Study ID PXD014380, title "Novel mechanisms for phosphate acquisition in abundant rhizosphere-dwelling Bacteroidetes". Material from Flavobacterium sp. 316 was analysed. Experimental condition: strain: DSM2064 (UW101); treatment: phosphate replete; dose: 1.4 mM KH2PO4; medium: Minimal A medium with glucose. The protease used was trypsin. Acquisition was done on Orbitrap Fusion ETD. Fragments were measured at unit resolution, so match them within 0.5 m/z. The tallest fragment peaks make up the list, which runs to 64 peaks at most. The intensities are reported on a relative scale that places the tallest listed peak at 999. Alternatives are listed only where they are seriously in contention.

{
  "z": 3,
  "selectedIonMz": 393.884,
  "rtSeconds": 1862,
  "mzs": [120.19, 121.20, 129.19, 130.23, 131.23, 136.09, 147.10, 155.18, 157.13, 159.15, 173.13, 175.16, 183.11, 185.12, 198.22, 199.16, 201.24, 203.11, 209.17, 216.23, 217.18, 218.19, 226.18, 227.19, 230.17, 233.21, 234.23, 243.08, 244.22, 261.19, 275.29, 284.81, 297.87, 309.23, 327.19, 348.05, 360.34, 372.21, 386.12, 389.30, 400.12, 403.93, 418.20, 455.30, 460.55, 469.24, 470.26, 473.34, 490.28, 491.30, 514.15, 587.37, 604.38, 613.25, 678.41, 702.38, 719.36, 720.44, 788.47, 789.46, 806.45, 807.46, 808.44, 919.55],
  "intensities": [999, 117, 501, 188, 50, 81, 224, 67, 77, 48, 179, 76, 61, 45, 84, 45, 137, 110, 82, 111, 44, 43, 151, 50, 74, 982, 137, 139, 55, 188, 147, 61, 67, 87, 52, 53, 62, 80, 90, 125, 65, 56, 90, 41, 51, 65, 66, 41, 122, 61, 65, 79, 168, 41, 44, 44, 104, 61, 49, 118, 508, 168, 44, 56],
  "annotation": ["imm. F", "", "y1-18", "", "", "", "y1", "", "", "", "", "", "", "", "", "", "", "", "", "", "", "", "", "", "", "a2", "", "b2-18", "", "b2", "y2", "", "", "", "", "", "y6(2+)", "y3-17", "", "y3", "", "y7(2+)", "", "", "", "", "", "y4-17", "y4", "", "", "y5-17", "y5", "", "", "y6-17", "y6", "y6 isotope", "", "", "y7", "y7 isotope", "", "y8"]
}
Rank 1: IFLSDNTNKK (99%)
Chemical formula: C52H86N14O17; Theoretical neutral mass: 1178.6295 Da; Intensity explained: 59%; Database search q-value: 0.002; Residues whose order the peaks leave open: I1-F2